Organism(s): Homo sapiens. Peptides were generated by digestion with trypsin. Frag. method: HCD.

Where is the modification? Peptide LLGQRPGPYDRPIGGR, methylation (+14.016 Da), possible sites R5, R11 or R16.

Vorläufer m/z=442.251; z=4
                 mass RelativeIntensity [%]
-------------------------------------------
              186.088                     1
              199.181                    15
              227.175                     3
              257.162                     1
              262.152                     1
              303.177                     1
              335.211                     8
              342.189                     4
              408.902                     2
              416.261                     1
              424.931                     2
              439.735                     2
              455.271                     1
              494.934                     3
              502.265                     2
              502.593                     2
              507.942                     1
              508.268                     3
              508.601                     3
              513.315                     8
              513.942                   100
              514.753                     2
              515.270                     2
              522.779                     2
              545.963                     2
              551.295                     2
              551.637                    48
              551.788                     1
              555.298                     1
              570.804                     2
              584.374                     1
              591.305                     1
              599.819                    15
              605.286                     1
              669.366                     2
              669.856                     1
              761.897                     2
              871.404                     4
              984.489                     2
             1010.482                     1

The modification resides on R16; written in full, LLGQRPGPYDRPIGGR(+14.02). R16 accounts for y_5^2 at 257.162, y_3 at 303.177 and y_5 at 513.315, which R11 cannot do. The site that agrees with y_6^2 at 335.211, y_5 at 513.315 and y_11^2 at 599.819 is R16 and not R5.

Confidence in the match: very high, 99%
Peaks accounted for: 186.088 (internal GQ); 199.181 (a_2); 227.175 (b_2); 257.162 (y_5^2); 262.152 (y_7^3); 303.177 (y_3); 335.211 (y_6^2); 342.189 (internal GQR); 416.261 (y_4); 455.271 (internal LGQR); 494.934 (y_13^3); 513.315 (y_5); 513.942 (y_14^3); 522.779 (y_9^2); 551.295 (y_10^2); 551.637 (y_15^3); 591.305 (y_11-NH3^2); 599.819 (y_11^2); 761.897 (y_14-NH3^2)